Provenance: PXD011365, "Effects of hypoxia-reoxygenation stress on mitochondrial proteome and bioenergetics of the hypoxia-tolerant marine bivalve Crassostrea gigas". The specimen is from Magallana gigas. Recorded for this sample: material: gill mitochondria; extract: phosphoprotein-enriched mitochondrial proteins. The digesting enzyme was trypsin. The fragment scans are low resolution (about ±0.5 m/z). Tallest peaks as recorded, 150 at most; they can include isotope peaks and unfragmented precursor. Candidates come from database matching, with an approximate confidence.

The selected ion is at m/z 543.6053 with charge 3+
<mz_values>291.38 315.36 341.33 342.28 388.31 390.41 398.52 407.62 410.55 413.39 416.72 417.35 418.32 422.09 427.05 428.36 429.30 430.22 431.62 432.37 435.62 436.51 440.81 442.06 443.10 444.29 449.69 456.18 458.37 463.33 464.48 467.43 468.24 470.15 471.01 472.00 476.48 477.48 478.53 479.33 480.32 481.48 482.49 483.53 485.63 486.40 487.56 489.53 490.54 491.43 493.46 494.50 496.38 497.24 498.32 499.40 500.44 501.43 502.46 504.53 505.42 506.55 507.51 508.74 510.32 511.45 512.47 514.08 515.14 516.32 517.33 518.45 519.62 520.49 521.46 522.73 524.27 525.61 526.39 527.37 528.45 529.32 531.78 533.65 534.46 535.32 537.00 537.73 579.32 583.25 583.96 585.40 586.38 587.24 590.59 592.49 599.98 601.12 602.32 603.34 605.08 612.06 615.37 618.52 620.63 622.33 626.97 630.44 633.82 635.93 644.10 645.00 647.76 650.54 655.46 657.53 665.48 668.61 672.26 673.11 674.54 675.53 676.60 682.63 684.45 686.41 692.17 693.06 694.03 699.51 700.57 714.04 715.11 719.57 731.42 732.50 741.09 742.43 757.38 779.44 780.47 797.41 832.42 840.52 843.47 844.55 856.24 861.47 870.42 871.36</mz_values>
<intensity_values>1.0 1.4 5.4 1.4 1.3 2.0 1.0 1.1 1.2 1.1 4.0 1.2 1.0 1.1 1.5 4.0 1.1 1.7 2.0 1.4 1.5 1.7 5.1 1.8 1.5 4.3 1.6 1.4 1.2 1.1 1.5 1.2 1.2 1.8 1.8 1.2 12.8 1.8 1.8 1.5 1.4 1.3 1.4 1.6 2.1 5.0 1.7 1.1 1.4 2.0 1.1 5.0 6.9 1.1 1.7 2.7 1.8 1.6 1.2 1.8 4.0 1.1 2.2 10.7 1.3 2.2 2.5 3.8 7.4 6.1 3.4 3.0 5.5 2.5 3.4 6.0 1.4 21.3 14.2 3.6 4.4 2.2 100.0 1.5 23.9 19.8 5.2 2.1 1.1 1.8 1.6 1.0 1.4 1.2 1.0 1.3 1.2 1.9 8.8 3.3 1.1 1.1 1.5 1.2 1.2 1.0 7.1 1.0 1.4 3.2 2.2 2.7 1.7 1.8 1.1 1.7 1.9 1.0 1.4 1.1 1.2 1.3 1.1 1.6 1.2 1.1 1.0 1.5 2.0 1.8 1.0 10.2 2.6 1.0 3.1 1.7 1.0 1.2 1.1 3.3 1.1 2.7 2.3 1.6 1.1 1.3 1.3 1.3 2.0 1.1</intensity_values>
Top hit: ELKPEAETESSSPPK
Confidence in the match: 0.99
Runners-up: none found
Modified residues: none; Molecular formula: C69H113N17O28; Calculated mass: 1627.7941 Da; Error: -0.0 ppm; Backbone bonds with an ion: 5 of 14; Order not shown by the fragments: E1-E7, P13-K15
Peak labels: 341.33 = y(3), 428.36 = y(4), 602.32 = y(6), 731.42 = y(7), 832.42 = y(8), 797.41 = b(7), 429.30 = y(4) isotope, 603.34 = y(6) isotope, 732.50 = y(7) isotope